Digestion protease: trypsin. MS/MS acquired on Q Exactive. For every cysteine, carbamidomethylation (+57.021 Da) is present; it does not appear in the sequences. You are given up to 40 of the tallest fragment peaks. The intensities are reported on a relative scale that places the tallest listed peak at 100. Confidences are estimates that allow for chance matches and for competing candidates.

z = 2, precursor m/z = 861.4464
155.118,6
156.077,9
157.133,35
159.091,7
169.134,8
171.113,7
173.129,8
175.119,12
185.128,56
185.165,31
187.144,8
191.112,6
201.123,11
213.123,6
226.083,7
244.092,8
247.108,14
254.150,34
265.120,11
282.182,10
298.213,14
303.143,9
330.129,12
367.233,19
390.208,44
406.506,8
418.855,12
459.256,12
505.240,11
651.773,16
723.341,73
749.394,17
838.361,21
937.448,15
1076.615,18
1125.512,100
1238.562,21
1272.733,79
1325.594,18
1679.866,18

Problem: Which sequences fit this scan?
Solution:
- ALLVSLGMVDAFDSQR, 0.99

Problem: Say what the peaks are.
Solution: 157.13 is a2 | 171.11 is internal LG | 173.13 is internal SL-CO | 175.12 is y1 | 185.13 is b2 | 201.12 is internal SL | 298.21 is b3 | 390.21 is y3 | 505.24 is y4 | 723.34 is y6 | 838.36 is y7 | 937.45 is y8 | 1125.51 is y10 | 1238.56 is y11 | 1325.59 is y12

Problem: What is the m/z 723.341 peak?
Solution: The ion y6 gives the peak at m/z 723.341; it corresponds to the last 6 residues (AFDSQR), charge 1+.